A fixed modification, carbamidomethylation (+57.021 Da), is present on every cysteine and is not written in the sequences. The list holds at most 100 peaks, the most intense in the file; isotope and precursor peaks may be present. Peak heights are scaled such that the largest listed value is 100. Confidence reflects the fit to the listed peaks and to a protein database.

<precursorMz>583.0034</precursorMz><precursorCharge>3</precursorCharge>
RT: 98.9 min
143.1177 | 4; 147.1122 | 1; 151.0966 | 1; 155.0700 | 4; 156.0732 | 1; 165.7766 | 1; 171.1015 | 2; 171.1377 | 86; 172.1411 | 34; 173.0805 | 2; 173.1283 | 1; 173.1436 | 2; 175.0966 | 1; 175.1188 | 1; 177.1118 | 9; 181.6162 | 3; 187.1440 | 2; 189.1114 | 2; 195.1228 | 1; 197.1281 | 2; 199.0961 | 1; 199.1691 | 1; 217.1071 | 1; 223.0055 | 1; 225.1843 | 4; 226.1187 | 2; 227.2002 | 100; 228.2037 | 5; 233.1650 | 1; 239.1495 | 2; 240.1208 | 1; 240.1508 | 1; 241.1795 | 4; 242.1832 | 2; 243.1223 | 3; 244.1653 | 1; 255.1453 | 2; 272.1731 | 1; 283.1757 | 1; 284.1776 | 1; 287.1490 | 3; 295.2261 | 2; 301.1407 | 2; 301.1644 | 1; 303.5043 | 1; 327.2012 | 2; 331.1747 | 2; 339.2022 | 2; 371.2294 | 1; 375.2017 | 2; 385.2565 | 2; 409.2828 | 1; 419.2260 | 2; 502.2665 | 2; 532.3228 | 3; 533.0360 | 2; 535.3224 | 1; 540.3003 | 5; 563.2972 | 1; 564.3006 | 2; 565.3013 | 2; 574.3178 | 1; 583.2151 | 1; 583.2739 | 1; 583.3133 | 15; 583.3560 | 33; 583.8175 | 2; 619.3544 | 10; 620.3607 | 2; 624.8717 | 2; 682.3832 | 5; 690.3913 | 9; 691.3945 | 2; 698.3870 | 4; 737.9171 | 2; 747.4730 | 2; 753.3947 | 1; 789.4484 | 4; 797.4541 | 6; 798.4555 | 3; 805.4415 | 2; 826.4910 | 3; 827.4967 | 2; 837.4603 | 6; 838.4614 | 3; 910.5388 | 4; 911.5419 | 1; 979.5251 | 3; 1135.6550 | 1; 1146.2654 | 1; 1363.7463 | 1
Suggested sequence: YPQLPVVLFASFLPR, 0.90
Modifications: none | Calculated mass: 1745.9869 Da | Error: +0.9 ppm | Intensity explained: 13% | Cleavages seen: 10 of 14 | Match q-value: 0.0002 | Taxon: Drosophila melanogaster | Residues whose order the peaks leave open: Y1-L4, P5-V6
Fragment annotation: 175.1188 y1, 255.1453 y2-NH3, 272.1731 y2, 385.2565 y3, 502.2665 b4, 532.3228 y4, 619.3544 y5, 620.3607 y5 13C, 690.3913 y6, 691.3945 y6 13C, 698.3870 b6, 797.4541 b7, 798.4555 b7 13C, 837.4603 y7, 838.4614 y7 13C, 910.5388 b8, 911.5419 b8 13C

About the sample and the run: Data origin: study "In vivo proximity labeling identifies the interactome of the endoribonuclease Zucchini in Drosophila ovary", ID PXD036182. The sample originates from Drosophila melanogaster. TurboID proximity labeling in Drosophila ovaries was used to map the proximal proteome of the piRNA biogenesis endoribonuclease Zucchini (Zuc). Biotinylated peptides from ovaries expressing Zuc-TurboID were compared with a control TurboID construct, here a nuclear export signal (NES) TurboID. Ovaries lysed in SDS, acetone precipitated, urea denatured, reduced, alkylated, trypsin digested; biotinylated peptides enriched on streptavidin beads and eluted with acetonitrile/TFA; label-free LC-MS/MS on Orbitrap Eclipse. Sample details: material: ovary; genotype: transgenic Zucchini-TurboID; treatment: bait: Zucchini-TurboID; extract: streptavidin-enriched biotinylated peptides. Proteolytic enzyme: trypsin. MS2 spectra: HCD, acquired on Orbitrap Eclipse.